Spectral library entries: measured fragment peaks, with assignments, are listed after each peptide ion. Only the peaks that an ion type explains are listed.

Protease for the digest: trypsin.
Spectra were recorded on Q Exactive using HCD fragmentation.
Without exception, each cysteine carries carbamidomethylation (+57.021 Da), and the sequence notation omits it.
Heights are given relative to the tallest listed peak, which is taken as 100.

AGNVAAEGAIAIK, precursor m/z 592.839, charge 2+
129.066 10 b2
129.103 26 y1-H2O
147.113 24 y1
243.110 76 b3
314.183 42 a4
325.151 12 b4-NH3
331.234 26 y3
342.176 15 b4
396.188 13 b5-NH3
413.211 10 b5
444.318 10 y4
572.376 20 y6
701.414 14 y7
772.459 67 y8
836.435 34 b10-H2O
843.496 100 y9
Estimated probability: 99%